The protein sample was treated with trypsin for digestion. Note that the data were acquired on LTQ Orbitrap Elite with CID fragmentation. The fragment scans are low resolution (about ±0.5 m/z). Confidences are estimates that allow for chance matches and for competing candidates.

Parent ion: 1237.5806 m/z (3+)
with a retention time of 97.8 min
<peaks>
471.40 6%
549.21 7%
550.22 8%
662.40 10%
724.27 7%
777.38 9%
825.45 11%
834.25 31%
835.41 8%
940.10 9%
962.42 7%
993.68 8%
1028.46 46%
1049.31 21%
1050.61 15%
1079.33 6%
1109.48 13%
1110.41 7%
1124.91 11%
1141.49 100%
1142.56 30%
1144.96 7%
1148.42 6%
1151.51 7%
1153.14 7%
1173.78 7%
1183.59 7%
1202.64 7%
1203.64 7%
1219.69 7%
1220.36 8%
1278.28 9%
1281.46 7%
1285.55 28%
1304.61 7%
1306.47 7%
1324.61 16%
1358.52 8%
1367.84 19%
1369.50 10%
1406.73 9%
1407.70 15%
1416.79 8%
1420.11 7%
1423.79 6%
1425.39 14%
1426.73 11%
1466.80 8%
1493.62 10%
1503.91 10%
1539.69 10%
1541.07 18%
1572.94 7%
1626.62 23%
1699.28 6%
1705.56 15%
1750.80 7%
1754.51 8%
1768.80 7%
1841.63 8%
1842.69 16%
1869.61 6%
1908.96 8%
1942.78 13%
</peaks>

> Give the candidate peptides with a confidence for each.
SDNGASNLLRLPPASSSTTSGASNTSSTSQGDIMDQR
Estimated probability: 99%

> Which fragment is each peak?
1141.49 (b11) | 1028.46 (b10) | 834.25 (y7) | 1142.56 (b11 isotope) | 1285.55 (y26^2) | 1626.62 (y15) | 1049.31 (y9) | 1324.61 (y12) | 1425.39 (y13) | 1109.48 (y22^2) | 1942.78 (y19) | 662.40 (y5) | 1539.69 (y14) | 1493.62 (b15) | 1406.73 (b14) | 777.38 (y6) | 1754.51 (y17) | 1220.36 (y11-NH3) | 835.41 (y7 isotope) | 1841.63 (y18) | 1153.14 (y23^2) | 1420.11 (y28^2) | 962.42 (y8) | 1306.47 (y12-H2O) | 1750.80 (b18-H2O) | 549.21 (y4)